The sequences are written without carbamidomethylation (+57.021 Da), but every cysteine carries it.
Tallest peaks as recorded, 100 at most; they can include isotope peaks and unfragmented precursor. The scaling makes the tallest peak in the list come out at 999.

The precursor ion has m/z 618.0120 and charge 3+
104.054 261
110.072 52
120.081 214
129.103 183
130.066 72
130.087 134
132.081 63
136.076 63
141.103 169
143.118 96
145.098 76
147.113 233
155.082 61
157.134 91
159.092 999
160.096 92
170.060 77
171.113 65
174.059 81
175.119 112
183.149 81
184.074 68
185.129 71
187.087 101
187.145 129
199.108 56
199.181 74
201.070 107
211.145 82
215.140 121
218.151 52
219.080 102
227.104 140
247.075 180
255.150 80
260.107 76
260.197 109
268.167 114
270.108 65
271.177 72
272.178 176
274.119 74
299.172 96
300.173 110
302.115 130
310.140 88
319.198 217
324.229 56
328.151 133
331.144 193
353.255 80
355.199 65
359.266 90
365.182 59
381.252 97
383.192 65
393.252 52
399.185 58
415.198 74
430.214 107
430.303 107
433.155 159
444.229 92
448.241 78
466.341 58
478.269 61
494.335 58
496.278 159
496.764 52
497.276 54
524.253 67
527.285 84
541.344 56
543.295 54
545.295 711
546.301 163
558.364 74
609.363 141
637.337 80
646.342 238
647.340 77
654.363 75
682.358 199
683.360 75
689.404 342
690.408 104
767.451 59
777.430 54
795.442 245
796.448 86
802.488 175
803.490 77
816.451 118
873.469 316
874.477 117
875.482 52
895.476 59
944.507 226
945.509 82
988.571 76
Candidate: LWDGPLLIAGGLTPETAK (0.99)
Mods: none | Elemental formula: C86H138N20O25 | Matched intensity: 50% | Backbone bonds with an ion: 13 of 17 | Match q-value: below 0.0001 | From protein: 12-oxophytodienoate reductase 1 (mig-3, Q7RWB4) | Taxon: Neurospora crassa | Measured neutral mass: 1851.014 Da | Order taken from the database: L1-W2, G4-L6, G11-L12
Matched peaks: y1-H2O+ 129.103 | y1-NH3+ 130.087 | y1+ 147.113 | immonium W 159.092 | immonium W M+1 160.096 | y2+ 218.151 | int. GPL 268.167 | int. DGP 270.108 | a2+ 272.178 | int. IAGG 299.172 | b2+ 300.173 | int. TPE-H2O 310.140 | y3+ 319.198 | int. PLL 324.229 | int. TPE 328.151 | int. GPLL 381.252 | int. DGPL 383.192 | int. PETA 399.185 | b3+ 415.198 | y4+ 448.241 | y5-H2O+ 527.285 | y5+ 545.295 | y5+ M+1 546.301 | y6+ 646.342 | y6+ M+1 647.340 | a6+ 654.363 | b6+ 682.358 | b6+ M+1 683.360 | a7+ 767.451 | b7-H2O+ 777.430 | b7+ 795.442 | b7+ M+1 796.448 | y8+ 816.451 | y9+ 873.469 | y9+ M+1 874.477 | y9+ M+2 875.482 | y10+ 944.507 | y10+ M+1 945.509

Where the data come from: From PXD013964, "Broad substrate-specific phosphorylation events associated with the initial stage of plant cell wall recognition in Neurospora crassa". The sample was taken from Neurospora crassa. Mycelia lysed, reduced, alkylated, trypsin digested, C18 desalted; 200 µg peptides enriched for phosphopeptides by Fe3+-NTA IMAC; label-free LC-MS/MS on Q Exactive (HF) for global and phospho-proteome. Experimental condition: strain: FGSC 2489; genotype: wild type; medium: Vogel's salts, pre-grown on 2% sucrose; treatment: cellobiose; dose: 0.5%; time: 2 minute. Digestion of the proteins employed trypsin.